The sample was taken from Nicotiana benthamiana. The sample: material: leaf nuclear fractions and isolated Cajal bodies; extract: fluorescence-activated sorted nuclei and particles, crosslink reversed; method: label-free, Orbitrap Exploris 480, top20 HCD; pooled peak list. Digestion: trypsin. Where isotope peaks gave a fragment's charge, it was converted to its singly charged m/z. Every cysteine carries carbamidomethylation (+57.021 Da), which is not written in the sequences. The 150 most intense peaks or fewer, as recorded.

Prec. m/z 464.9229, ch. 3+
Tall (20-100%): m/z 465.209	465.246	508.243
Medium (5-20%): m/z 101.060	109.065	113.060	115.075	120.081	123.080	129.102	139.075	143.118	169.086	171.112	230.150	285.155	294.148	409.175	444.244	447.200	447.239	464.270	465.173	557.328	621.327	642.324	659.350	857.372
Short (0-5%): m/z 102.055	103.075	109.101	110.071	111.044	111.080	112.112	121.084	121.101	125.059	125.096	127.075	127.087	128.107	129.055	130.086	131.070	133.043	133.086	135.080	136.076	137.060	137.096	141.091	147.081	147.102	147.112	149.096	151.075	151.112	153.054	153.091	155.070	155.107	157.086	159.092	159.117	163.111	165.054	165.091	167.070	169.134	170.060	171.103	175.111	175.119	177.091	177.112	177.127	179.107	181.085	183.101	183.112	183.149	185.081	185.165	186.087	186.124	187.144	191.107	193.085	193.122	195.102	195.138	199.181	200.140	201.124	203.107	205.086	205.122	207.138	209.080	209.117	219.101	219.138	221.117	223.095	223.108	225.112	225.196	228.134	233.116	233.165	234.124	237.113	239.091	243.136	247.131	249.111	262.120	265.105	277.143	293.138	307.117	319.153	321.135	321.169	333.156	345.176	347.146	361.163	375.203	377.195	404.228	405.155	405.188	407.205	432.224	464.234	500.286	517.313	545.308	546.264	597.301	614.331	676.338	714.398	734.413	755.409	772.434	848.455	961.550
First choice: VANFLNILVDM(ox)K - high, 99%
Share of listed intensity explained: 27% | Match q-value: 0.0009 | Termini: one end was not made by the enzyme
Identified fragments:
120.081  Imm-F
121.084  Imm-F 13C
129.102  y1-H2O
130.086  y1-NH3
143.118  a2
147.112  y1
171.112  b2
230.150  y2-CH4SO
285.155  b3
294.148  y2
333.156  int(ANF)
345.176  y3-CH4SO
375.203  int(NFL)
404.228  a4
409.175  y3
432.224  b4
444.244  y4-CH4SO
508.243  y4
517.313  a5
545.308  b5
557.328  y5-CH4SO
621.327  y5
642.324  b6-NH3
659.350  b6
734.413  y6
755.409  b7-NH3
772.434  b7
848.455  y7